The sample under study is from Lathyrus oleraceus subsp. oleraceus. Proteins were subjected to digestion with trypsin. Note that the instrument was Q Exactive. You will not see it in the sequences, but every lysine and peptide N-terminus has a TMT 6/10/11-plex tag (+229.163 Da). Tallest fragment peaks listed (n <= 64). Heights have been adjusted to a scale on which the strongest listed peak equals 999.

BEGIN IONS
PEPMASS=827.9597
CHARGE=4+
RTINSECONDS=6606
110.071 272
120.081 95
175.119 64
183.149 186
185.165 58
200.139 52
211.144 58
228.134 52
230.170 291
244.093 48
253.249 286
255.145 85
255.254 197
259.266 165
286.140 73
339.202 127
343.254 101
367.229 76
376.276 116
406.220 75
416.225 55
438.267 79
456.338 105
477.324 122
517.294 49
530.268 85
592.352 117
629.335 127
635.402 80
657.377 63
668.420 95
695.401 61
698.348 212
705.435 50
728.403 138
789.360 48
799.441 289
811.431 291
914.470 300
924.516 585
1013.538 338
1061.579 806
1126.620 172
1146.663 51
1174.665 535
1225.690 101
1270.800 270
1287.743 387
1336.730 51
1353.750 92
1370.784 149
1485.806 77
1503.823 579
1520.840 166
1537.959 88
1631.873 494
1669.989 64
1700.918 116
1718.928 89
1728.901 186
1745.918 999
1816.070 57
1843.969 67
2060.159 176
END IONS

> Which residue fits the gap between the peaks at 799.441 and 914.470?
Peak-to-peak difference 115.029; matches aspartate (D), residue mass 115.027.

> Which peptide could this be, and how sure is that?
HAMEIIHLLTDQNPIQVIVDAVVNSGPR, probability 0.99

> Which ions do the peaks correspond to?
1745.918 = b13; 1061.579 = b7; 924.516 = b6; 1503.823 = b11; 1174.665 = b8; 1631.873 = b12; 1287.743 = b9; 1013.538 = y10; 914.470 = y9; 811.431 = b5; 230.170 = intact tag; 799.441 = y8; 110.071 = H immonium; 698.348 = b4; 1728.901 = b13-NH3; 183.149 = internal-PI-CO; 1126.620 = y11; 1370.784 = b10-H2O; 728.403 = y7; 629.335 = y6; 339.202 = internal-PIQ; 1225.690 = y12; 1353.750 = y13; 530.268 = y5; 255.145 = y2-NH3; 438.267 = b2; 1485.806 = b11-H2O; 367.229 = b1; 406.220 = b5 2+; 286.140 = internal-VDA; 175.119 = y1; 211.144 = internal-PI; 416.225 = y4; 200.139 = internal-QV-CO; 228.134 = internal-QV; 1336.730 = y13-NH3; 1146.663 = a8; 244.093 = internal-DQ

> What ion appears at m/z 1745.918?
What appears at m/z 1745.918 is b13, namely the first 13 residues (HAMEIIHLLTDQN), charge 1+.

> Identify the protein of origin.
Ribosomal protein S5 (KIW84_031092, A0A9D4XU33, Pisum sativum), residues 100 to 127.

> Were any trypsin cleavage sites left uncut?
There are none.